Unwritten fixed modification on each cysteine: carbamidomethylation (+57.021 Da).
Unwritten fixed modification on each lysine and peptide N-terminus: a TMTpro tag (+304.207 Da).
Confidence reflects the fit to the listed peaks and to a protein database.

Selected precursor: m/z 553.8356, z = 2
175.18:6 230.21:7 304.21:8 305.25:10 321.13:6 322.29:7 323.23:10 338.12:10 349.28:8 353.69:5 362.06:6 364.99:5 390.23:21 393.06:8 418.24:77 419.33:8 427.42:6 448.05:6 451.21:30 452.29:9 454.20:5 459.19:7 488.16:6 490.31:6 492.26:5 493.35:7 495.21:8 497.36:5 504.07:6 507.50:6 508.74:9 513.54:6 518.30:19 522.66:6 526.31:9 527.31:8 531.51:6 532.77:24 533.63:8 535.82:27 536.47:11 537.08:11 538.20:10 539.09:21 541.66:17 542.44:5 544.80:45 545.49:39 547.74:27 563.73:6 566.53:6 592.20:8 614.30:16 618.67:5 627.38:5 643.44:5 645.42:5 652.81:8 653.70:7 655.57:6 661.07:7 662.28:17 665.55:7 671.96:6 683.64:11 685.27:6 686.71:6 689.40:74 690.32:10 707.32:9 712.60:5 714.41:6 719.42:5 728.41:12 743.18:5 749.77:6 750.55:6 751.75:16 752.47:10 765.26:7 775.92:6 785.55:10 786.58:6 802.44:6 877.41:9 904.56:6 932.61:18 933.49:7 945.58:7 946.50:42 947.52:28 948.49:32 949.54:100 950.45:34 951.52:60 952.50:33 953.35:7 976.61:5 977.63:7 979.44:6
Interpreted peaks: 175.18 -> y1, 304.21 -> y2-18, 322.29 -> y2, 390.23 -> a1, 418.24 -> b1, 419.33 -> b1 iso1, 493.35 -> y4, 497.36 -> b2-18, 544.80 -> prec-18^2, 592.20 -> y5, 614.30 -> b3, 689.40 -> y6, 690.32 -> y6 iso1, 728.41 -> b4, 785.55 -> b5, 786.58 -> b5 iso1, 932.61 -> b6, 933.49 -> b6 iso1
Potential peptides:
  LPVNGFR	0.95
Monoisotopic mass: 1105.6569 Da
Bonds covered: 6 of 6
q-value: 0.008
Stretches of unproven order: none

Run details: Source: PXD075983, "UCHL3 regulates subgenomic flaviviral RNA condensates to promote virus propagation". The sample comes from Homo sapiens. Recorded for this sample: strain: HEK293; material: streptavidin pulldown of cell lysate; extract: biotinylated proteins (BASU proximity labelling, streptavidin enrichment); mixed conditions: ZIKV sfRNA-BoxB or control RNA motif, Zika virus or mock infection. The enzyme used for digestion was trypsin. Note that the data were acquired on Q Exactive HF with CID fragmentation. Fragments were measured at unit resolution, so match them within 0.5 m/z.